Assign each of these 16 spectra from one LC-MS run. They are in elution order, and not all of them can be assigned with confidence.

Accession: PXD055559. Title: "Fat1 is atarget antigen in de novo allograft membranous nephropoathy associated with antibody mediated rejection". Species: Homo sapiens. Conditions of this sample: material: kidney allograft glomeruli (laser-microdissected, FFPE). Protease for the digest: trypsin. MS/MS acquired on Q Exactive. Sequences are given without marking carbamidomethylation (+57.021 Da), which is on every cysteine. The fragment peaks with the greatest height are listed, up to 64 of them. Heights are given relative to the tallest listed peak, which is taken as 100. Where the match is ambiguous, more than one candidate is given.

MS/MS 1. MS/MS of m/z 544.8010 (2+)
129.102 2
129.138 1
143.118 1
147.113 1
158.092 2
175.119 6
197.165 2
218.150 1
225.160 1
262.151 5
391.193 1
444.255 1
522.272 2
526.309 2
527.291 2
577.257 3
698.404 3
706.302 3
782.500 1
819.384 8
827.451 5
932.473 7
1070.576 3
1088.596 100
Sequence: (+28.03)-KLLEGEESR (85%); else K(+28.03)LLEGEESR (5%)
Modifications: dimethylation on the N-terminus
Formula: C46H81N13O17
Theoretical neutral mass: 1087.5873 Da
Observed mass: 1087.587 Da
Stretches of unproven order: G5-E6
Assigned peaks for the leading candidate:
m/z 129.138: a1
m/z 158.092: y1-NH3
m/z 175.119: y1
m/z 262.151: y2
m/z 391.193: y3
m/z 577.257: y5
m/z 698.404: b6
m/z 706.302: y6
m/z 819.384: y7
m/z 827.451: b7
m/z 932.473: y8
m/z 1088.596: parent

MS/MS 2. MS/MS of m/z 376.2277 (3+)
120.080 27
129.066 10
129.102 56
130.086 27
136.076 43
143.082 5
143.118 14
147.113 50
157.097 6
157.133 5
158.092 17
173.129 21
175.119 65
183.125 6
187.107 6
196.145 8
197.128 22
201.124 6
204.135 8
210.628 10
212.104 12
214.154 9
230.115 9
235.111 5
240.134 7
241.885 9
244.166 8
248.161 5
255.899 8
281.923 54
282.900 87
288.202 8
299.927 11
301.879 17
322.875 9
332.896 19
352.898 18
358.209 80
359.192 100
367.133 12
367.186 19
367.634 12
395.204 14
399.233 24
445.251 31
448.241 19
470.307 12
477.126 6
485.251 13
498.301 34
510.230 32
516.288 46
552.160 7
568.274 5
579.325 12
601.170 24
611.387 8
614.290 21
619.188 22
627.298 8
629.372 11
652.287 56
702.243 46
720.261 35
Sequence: K(+14.02)AQGVLAAQAR (85%)
Modifications: methylation on K1
Formula: C48H87N17O14
Theoretical neutral mass: 1125.6618 Da
Observed mass: 1125.661 Da
Stretches of unproven order: K1-A2, Q3-G4, A8-A10
Assigned peaks:
m/z 158.092: y1-NH3
m/z 175.119: y1
m/z 196.145: b2-H2O
m/z 197.128: b2-NH3
m/z 214.154: b2
m/z 399.233: b4
m/z 445.251: y4
m/z 470.307: a5
m/z 498.301: b5
m/z 516.288: y5
m/z 611.387: b6
m/z 629.372: y6

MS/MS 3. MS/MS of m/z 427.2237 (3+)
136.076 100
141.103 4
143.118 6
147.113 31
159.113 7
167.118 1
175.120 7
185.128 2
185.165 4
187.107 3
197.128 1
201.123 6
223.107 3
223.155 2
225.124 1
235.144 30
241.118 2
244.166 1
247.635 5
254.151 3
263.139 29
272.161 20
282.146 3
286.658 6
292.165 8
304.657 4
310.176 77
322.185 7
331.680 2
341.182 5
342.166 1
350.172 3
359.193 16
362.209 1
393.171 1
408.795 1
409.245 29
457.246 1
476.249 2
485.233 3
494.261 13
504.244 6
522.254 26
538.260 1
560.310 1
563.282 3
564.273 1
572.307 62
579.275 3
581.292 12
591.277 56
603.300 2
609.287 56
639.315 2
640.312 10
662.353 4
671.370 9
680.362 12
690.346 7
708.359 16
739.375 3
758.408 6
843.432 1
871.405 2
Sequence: K(+14.02)ESYSVYVYK (90%)
Modifications: methylation on K1
Formula: C61H90N12O18
Theoretical neutral mass: 1278.6496 Da
Observed mass: 1278.649 Da
Stretches of unproven order: K1-E2
Assigned peaks:
m/z 136.076: imm. Y
m/z 147.113: y1
m/z 159.113: int SV-CO
m/z 187.107: int SV
m/z 235.144: int VY-CO
m/z 244.166: a2
m/z 254.151: b2-H2O
m/z 263.139: int VY
m/z 272.161: b2
m/z 286.658: y4++
m/z 292.165: y2-H2O
m/z 310.176: y2
m/z 341.182: b3-H2O
m/z 342.166: b3-NH3
m/z 350.172: int YSV
m/z 359.193: b3
m/z 362.209: int VYV
m/z 409.245: y3
m/z 494.261: a4
m/z 504.244: b4-H2O
m/z 522.254: b4
m/z 572.307: y4
m/z 581.292: a5
m/z 591.277: b5-H2O
m/z 609.287: b5
m/z 671.370: y5
m/z 680.362: a6
m/z 690.346: b6-H2O
m/z 708.359: b6
m/z 758.408: y6

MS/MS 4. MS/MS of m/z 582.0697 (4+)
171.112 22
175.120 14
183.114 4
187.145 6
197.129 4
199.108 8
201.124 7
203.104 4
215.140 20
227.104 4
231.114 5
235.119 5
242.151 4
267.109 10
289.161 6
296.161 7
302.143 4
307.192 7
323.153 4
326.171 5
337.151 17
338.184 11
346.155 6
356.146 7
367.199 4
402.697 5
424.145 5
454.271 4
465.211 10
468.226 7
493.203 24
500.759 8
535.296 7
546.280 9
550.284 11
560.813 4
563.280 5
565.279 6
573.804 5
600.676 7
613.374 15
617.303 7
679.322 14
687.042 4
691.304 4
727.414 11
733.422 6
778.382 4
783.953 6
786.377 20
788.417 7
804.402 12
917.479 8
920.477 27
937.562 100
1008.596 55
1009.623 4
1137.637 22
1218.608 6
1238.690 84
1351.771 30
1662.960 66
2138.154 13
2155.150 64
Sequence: VAPEEHPTLLTEAPLNPK(+28.03)ANR (85%)
Modifications: dimethylation on K18
Formula: C103H169N29O32
Theoretical neutral mass: 2324.2488 Da
Observed mass: 2324.250 Da
Stretches of unproven order: V1-A2, P3-E5, P7-L9, P14-L15, P17-A19
Assigned peaks:
m/z 171.112: b2
m/z 175.120: y1
m/z 187.145: int TL-CO
m/z 197.129: int TL-H2O
m/z 199.108: int PT
m/z 215.140: int TL
m/z 227.104: int PE
m/z 235.119: int HP
m/z 267.109: int EH
m/z 289.161: y2
m/z 307.192: y5++
m/z 323.153: b6-H2O++
m/z 356.146: int PEE
m/z 465.211: int EHPT
m/z 493.203: int PEEH
m/z 535.296: b10-H2O++
m/z 560.813: y10-NH3++
m/z 600.676: y16+++
m/z 613.374: y5
m/z 691.304: int PEEHPT
m/z 727.414: y6
m/z 937.562: y8
m/z 1008.596: y9
m/z 1137.637: y10
m/z 1238.690: y11
m/z 1351.771: y12
m/z 1662.960: y15
m/z 2138.154: y19-NH3
m/z 2155.150: y19

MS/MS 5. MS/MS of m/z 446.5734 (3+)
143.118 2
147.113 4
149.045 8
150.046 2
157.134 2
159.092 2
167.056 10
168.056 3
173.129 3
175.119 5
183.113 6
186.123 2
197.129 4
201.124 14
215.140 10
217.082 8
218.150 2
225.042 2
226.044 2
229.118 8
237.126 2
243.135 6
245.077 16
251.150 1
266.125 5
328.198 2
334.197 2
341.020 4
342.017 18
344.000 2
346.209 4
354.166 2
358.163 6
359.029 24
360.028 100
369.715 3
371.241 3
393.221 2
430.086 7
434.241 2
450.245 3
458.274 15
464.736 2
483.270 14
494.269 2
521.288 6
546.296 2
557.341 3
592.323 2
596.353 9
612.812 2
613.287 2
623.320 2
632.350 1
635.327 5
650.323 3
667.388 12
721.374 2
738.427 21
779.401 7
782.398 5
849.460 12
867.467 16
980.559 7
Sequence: unidentified
Observed mass: 1336.698 Da

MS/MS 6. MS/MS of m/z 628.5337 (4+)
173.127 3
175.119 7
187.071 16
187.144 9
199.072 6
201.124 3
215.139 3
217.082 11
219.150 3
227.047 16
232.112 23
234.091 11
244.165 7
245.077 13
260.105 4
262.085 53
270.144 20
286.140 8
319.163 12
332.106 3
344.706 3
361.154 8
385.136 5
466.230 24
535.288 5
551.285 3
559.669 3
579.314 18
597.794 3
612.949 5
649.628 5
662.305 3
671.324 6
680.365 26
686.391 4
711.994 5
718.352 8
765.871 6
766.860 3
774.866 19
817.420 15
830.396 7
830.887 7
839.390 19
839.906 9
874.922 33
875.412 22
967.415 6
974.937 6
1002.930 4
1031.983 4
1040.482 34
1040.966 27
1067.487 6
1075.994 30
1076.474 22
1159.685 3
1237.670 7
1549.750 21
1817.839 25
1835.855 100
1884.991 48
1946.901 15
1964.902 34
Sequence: no confident match
Observed mass: 2510.106 Da

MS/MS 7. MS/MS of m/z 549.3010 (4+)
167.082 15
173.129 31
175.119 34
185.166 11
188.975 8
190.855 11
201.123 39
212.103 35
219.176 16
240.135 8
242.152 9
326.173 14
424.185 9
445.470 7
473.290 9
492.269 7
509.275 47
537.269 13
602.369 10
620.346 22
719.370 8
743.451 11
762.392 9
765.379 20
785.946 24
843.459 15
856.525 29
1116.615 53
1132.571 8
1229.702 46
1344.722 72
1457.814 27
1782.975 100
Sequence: VTPNPDLLDLVQTADEK(+14.02)RR (60%); else VTPNPDLLDLVQTADE(+14.02)KRR (15%); else VTPNPDLLDLVQTADEKR(+14.02)R (5%); else VTPNPDLLDLVQTAD(+14.02)EKRR (5%)
Observed mass: 2193.175 Da
Assigned peaks for the leading candidate:
m/z 173.129: a2
m/z 175.119: y1
m/z 201.123: b2
m/z 212.103: int PN
m/z 326.173: int PDL
m/z 424.185: int PNPD
m/z 509.275: b5
m/z 537.269: int PNPDL
m/z 602.369: y4
m/z 719.370: b7-H2O
m/z 785.946: y13++
m/z 843.459: y14++
m/z 1116.615: y9
m/z 1229.702: y10
m/z 1344.722: y11
m/z 1457.814: y12
m/z 1782.975: y15

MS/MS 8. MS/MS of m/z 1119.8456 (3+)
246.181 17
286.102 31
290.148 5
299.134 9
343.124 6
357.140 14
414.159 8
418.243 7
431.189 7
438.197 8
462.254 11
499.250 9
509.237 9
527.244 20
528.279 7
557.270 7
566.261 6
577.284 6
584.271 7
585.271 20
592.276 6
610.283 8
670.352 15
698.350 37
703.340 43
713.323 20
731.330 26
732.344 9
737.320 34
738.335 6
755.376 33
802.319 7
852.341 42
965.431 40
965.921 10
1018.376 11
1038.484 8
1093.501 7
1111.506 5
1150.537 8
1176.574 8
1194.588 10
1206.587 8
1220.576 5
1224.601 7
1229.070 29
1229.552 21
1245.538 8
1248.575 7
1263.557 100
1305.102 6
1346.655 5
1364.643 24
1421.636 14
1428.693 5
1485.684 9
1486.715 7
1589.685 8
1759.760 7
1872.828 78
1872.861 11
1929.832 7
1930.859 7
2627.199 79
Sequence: GFP(+15.99)GDAGLP(+15.99)GPP(+15.99)GFLGP(+15.99)P(+15.99)GPAGTP(+15.99)GQIDCDTDVK (25%); else GFP(+15.99)GDAGLP(+15.99)GPP(+15.99)GFLGPP(+15.99)GP(+15.99)AGTP(+15.99)GQIDCDTDVK (10%)
Observed mass: 3356.515 Da
Assigned peaks for the leading candidate:
m/z 246.181: y2
m/z 286.102: int P(+15.99)GD
m/z 290.148: a3
m/z 299.134: int P(+15.99)GQ
m/z 357.140: int P(+15.99)GDA
m/z 414.159: int P(+15.99)GDAG
m/z 438.197: int P(+15.99)GPP(+15.99)G
m/z 462.254: y4
m/z 509.237: int P(+15.99)P(+15.99)GPAG
m/z 527.244: int P(+15.99)GQID
m/z 528.279: int PP(+15.99)GFL
m/z 577.284: y5
m/z 585.271: int P(+15.99)GPP(+15.99)GF
m/z 703.340: a8
m/z 713.323: b8-H2O
m/z 731.330: b8
m/z 737.320: y6
m/z 852.341: y7
m/z 965.431: y8
m/z 1093.501: y9
m/z 1111.506: b12
m/z 1150.537: b13-H2O
m/z 1220.576: y24-NH3++
m/z 1229.070: y24++
m/z 1245.538: y11-H2O
m/z 1248.575: y25-H2O++
m/z 1263.557: y11
m/z 1305.102: y26-H2O++
m/z 1421.636: y13
m/z 1428.693: b15
m/z 1485.684: b16
m/z 1589.685: y15
m/z 1759.760: y17
m/z 1872.828: y18
m/z 1929.832: y19
m/z 2627.199: y26

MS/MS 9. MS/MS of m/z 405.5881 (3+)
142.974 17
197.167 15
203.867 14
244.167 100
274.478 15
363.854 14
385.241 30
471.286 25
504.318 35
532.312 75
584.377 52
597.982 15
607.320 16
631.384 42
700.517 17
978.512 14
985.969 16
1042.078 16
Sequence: K(+14.02)IEFVLNLPK (70%); else KIE(+14.02)FVLNLPK (15%)
Observed mass: 1213.742 Da
Assigned peaks for the leading candidate:
m/z 244.167: y2
m/z 385.241: b3
m/z 471.286: y4
m/z 504.318: a4
m/z 532.312: b4
m/z 584.377: y5
m/z 631.384: b5

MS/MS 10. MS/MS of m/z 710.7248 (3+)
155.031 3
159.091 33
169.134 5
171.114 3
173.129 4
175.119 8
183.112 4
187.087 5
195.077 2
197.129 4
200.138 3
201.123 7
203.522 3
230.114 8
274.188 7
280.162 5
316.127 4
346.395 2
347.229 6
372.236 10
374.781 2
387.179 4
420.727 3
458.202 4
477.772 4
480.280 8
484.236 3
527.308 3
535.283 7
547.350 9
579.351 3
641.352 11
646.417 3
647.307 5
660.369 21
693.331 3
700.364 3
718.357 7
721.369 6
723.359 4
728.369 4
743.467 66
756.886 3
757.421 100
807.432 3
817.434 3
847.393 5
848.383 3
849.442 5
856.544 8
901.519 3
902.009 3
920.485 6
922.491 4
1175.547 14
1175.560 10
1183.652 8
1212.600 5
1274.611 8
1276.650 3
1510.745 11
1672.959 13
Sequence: AAWEAGK(+14.02)FGNEVIPVTVTVK (35%)
Observed mass: 2129.153 Da
Assigned peaks:
m/z 159.091: imm. W
m/z 347.229: y3
m/z 372.236: y7++
m/z 458.202: b4
m/z 547.350: y5
m/z 646.417: y6
m/z 728.369: b7
m/z 743.467: y7
m/z 856.544: y8
m/z 901.519: y17++
m/z 1175.547: b11
m/z 1274.611: b12
m/z 1672.959: y16

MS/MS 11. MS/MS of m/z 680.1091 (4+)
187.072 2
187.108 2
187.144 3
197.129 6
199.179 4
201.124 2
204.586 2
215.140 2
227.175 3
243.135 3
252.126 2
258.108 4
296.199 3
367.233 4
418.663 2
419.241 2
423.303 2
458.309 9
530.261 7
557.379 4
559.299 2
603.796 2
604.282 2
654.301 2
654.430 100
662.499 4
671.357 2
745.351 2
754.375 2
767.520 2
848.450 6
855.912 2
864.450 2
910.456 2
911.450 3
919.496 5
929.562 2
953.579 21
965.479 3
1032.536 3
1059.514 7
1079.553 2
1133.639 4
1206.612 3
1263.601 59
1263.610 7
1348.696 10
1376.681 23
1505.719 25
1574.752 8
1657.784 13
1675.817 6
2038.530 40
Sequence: K(+14.02)TFSHELSDFGLESTAGEIPVVAIR (60%); else KTFSHE(+14.02)LSDFGLESTAGEIPVVAIR (15%); else KTFSHELSD(+14.02)FGLESTAGEIPVVAIR (10%)
Observed mass: 2716.407 Da
Assigned peaks for the leading candidate:
m/z 187.072: int GE
m/z 197.129: int PV
m/z 201.124: int LS
m/z 215.140: int EL-CO
m/z 243.135: int EL
m/z 258.108: int AGE
m/z 296.199: int PVV
m/z 367.233: int PVVA
m/z 458.309: y4
m/z 530.261: b9++
m/z 557.379: y5
m/z 603.796: b10++
m/z 654.430: y6
m/z 767.520: y7
m/z 848.450: b24+++
m/z 911.450: b17++
m/z 953.579: y9
m/z 1059.514: b9
m/z 1206.612: b23-H2O++
m/z 1263.601: b11
m/z 1348.696: a12
m/z 1376.681: b12
m/z 1505.719: b13
m/z 1574.752: b14-H2O
m/z 1675.817: b15-H2O

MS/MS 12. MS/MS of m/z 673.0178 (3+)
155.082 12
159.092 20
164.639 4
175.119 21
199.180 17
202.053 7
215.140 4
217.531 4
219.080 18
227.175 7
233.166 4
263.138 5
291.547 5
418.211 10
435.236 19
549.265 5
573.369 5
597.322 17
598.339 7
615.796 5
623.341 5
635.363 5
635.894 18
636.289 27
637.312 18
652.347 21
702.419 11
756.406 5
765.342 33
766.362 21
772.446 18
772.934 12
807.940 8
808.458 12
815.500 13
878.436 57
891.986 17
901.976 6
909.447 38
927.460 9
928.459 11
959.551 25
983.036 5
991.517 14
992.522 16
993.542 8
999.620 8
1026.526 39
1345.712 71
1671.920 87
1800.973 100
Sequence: K(+14.02)DPELWGSVLLESNPYR (25%); else KDPE(+14.02)LWGSVLLESNPYR (5%)
Observed mass: 2016.032 Da
Assigned peaks for the leading candidate:
m/z 159.092: imm. W
m/z 175.119: y1
m/z 418.211: y3-NH3
m/z 435.236: y3
m/z 597.322: b5
m/z 765.342: y6
m/z 766.362: b6-NH3
m/z 878.436: y7
m/z 909.447: b8-H2O
m/z 927.460: b8
m/z 991.517: y8
m/z 992.522: y8 M+1
m/z 1026.526: b9

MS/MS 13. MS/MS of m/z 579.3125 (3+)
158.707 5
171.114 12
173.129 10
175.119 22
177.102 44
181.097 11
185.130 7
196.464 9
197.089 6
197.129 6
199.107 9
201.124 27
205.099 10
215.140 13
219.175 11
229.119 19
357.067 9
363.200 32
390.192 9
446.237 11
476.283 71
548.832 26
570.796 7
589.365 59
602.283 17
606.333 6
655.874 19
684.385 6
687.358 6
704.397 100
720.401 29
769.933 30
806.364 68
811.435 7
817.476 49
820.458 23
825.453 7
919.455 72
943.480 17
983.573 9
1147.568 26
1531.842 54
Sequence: unidentified
Observed mass: 1734.916 Da

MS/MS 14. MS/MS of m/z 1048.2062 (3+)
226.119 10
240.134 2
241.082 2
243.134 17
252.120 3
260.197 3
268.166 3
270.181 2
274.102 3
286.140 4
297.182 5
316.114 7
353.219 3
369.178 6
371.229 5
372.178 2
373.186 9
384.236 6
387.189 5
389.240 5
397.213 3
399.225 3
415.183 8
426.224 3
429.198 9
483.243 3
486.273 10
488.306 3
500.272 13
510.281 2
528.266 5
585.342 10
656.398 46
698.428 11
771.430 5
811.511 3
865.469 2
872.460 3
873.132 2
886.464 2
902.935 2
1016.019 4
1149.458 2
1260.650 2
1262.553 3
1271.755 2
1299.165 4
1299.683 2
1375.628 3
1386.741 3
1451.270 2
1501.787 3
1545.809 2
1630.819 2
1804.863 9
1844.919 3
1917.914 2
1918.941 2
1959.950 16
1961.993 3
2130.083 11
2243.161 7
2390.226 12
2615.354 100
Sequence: unknown
Observed mass: 3141.597 Da

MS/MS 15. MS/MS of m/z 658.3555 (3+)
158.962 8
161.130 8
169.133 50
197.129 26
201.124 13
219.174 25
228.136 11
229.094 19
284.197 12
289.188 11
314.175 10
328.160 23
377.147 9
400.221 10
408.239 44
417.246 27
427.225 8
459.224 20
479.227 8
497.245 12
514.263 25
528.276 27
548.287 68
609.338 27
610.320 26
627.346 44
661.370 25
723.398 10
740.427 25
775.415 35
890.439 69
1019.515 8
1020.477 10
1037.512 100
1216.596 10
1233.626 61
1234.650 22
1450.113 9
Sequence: unassigned
Observed mass: 1972.045 Da

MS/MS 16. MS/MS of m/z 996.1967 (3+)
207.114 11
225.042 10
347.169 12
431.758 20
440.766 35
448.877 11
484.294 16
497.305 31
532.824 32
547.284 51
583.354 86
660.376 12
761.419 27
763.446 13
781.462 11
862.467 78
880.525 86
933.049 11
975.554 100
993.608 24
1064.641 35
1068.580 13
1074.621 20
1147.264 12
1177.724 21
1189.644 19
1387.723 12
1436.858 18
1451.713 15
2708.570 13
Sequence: K(+14.02)QNVVPTVLALGSDVDM(+15.99)DVLTTLSLGDR (85%)
Modifications: methylation on K1 and oxidation on M17
Formula: C128H220N34O45S
Theoretical neutral mass: 2985.5693 Da
Observed mass: 2985.568 Da
Stretches of unproven order: K1-V4, P6-T7, G12-V15, D16-M17, S24-L25, G26-R28
Assigned peaks:
m/z 347.169: y3
m/z 431.758: b8-H2O++
m/z 440.766: b8++
m/z 484.294: b4
m/z 497.305: b9++
m/z 532.824: b10++
m/z 547.284: y5
m/z 583.354: b5
m/z 660.376: y6
m/z 761.419: y7
m/z 763.446: b7-H2O
m/z 781.462: b7
m/z 862.467: y8
m/z 880.525: b8
m/z 975.554: y9
m/z 993.608: b9
m/z 1064.641: b10
m/z 1074.621: y10
m/z 1177.724: b11
m/z 1189.644: y11
m/z 1451.713: y13